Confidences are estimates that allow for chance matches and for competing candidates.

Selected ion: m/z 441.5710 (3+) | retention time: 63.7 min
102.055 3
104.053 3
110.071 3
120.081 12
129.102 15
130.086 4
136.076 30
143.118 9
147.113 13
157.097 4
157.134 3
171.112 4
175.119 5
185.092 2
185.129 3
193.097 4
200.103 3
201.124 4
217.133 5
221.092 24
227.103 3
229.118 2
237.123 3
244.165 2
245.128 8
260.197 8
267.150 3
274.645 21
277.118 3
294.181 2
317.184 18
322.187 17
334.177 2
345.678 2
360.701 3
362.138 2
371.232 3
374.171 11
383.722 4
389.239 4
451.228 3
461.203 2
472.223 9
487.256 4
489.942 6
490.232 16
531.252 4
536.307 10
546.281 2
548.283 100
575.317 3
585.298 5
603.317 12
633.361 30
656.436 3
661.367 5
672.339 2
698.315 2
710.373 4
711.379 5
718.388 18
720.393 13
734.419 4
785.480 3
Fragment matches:
y1 +K: 147.113
y2 +L: 260.197
y3 +E: 389.239
y4 +F: 536.307
y5 +P: 633.361
y5++: 317.184
y6 +S: 720.393
y6++: 360.701
b4: 490.232
b5 +I: 603.317
b6++ +S: 345.678
y1-H2O: 129.102
y1-NH3: 130.086
y3-H2O: 371.232
b4-H2O: 472.223
b6-H2O: 672.339
internal MET: 362.138
internal PFE: 374.171
internal SPFE: 461.203
internal PFEL: 487.256
E immonium: 102.055
M immonium: 104.053
F immonium: 120.081
Candidate: KMETISPFELK
Certainty: 0.99
Elemental formula: C60H99N13O18S; Monoisotopic mass: 1321.6952 Da; Precursor mass error: -3.0 ppm; Explained intensity: 37%; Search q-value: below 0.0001; Neutral mass: 1321.691 Da; Residues whose order the peaks leave open: K1-T4

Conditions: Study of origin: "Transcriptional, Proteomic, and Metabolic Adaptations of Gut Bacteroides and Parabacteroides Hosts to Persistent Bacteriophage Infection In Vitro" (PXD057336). Proteins were subjected to digestion with trypsin. Fragmentation was carried out by HCD, with Orbitrap Exploris 480 as the instrument.